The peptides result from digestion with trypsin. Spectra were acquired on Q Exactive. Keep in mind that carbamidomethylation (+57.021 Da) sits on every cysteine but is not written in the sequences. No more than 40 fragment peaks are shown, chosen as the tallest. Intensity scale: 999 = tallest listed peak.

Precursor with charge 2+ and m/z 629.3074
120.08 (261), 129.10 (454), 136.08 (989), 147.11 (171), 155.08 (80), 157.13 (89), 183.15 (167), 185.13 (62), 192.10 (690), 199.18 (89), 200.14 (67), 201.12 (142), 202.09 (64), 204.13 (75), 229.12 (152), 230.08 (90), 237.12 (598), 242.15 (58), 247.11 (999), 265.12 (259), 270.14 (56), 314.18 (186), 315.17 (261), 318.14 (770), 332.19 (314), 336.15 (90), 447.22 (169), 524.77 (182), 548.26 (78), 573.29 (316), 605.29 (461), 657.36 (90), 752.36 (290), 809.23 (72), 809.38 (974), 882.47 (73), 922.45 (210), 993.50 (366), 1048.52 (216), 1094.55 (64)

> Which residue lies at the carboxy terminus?
Residue: lysine (K).

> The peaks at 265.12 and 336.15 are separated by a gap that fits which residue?
Between the peaks lies a gap of 71.03, matching alanine (A), for which the residue mass is 71.04.

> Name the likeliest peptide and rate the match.
YTALGFGTDQGK
Confidence in the match: secure, 99%
Close rivals: none

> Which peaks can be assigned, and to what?
y1 +K at 147.11, y2 +G at 204.13, y3 +Q at 332.19, y4 +D at 447.22, y5 +T at 548.26, y6 +G at 605.29, y7 +F at 752.36, y8 +G at 809.38, y9 +L at 922.45, y10 +A at 993.50, y11 +T at 1094.55, b2 +YT at 265.12, b3 +A at 336.15, y1-H2O at 129.10, y3-H2O at 314.18, y3-NH3 at 315.17, b2-H2O at 247.11, b3-H2O at 318.14, a2 at 237.12, int AL-CO at 157.13, int AL at 185.13, int ALG at 242.15, imm F at 120.08, imm Y at 136.08

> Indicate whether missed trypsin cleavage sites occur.
There are none.

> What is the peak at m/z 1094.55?
The identity of the m/z 1094.55 peak is y11: the last 11 residues (TALGFGTDQGK), charge 1+.

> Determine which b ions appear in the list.
b2 and b3.